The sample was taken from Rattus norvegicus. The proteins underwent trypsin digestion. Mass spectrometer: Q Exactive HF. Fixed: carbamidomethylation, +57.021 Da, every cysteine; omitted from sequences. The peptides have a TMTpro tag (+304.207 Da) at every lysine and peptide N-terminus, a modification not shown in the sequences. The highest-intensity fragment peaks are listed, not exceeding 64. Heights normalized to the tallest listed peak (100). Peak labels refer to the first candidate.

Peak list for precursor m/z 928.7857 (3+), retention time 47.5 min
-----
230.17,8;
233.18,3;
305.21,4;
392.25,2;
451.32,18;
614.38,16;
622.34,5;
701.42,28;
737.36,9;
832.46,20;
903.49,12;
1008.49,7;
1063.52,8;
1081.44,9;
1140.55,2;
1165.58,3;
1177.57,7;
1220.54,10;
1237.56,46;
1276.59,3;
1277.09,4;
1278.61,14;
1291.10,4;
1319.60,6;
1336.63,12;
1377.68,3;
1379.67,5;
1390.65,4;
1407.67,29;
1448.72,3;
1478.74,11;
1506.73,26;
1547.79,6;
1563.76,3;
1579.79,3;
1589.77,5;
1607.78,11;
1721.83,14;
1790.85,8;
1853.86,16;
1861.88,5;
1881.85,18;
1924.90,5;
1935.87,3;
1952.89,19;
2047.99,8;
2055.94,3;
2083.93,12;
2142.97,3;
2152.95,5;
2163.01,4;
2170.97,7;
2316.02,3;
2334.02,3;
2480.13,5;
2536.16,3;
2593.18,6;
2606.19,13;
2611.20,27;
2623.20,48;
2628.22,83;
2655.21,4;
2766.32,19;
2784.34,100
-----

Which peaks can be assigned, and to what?
451.32	y(1)
614.38	y(2)
701.42	y(3)
832.46	y(4)
903.49	y(5)
1063.52	y(6)
1177.57	y(7)
1278.61	y(8)
1377.68	y(9)
1448.72	y(10)
1547.79	y(11)
2047.99	y(15)
2163.01	y(16)
392.25	b(1)
622.34	b(3)
737.36	b(4)
1008.49	b(6)
1237.56	b(8)
1336.63	b(9)
1407.67	b(10)
1506.73	b(11)
1607.78	b(12)
1721.83	b(13)
1881.85	b(14)
1952.89	b(15)
2083.93	b(16)
2170.97	b(17)
2334.02	b(18)
1220.54	b(8)-NH3
1319.60	b(9)-NH3
1390.65	b(10)-NH3
1589.77	b(12)-H2O
1935.87	b(15)-NH3
2152.95	b(17)-H2O
2316.02	b(18)-H2O
1379.67	a(10)
1478.74	a(11)
1579.79	a(12)
1853.86	a(14)
1924.90	a(15)
2055.94	a(16)
2142.97	a(17)
2784.34	precursor
305.21	intact tag

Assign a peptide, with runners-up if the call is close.
STEDRDNDVAVTNCAMSYK
Confidence: near certain, 99%

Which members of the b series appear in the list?
b1, b3, b4, b6, b8, b9, b10, b11, b12, b13, b14, b15, b16, b17 and b18.